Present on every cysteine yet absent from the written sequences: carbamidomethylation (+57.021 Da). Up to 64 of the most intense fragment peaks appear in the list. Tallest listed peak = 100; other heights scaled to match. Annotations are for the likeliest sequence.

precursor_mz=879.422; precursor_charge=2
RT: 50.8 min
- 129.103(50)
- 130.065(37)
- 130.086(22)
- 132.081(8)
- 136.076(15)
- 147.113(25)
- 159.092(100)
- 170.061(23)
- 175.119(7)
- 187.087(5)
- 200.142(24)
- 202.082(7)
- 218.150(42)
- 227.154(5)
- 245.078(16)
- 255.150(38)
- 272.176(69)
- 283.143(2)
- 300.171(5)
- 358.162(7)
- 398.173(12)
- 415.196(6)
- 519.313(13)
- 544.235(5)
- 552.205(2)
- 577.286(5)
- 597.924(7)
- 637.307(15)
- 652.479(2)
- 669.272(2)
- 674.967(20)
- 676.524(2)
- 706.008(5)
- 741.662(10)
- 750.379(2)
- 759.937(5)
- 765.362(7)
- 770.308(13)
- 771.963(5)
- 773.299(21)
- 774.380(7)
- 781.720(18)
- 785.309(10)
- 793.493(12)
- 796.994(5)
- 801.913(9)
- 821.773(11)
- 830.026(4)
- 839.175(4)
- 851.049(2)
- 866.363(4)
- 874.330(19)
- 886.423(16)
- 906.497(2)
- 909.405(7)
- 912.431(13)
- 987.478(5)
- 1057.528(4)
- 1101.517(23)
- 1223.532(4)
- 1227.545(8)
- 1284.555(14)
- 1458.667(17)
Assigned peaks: 159.092 = imm W, 272.176 = a2, 129.103 = y1-H2O, 218.150 = y2, 147.113 = y1, 1101.517 = y10, 130.086 = y1-NH3, 1458.667 = y13, 886.423 = y8, 519.313 = y5, 358.162 = int(LDE), 415.196 = b3, 300.171 = b2, 987.478 = y9, 544.235 = b4
ID: WLDELNTHS(+27.99)DTTVAK (confidence 0.85)
Formula: C76H116N20O28
Explained intensity: 46%
Source protein: Ras-related protein RABA5c (RABA5C, P28187)
Residues: 106-120
Taxon: Arabidopsis thaliana
Residues the ladder does not order: W1-L2, H8-D10, T11-V13

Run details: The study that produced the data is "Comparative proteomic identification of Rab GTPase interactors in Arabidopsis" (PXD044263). The sample material stems from Arabidopsis thaliana. Sample conditions: strain: Col-0; material: roots; treatment: naphthyl acetic acid; dose: 5 µM; time: 3 days after treatment (17 days growth); medium: 0.3x Murashige and Skoog, 1% sucrose, liquid; extract: anti-GFP co-immunoprecipitation of crosslinked microsomes. Protease: trypsin. Spectra were acquired on Q Exactive.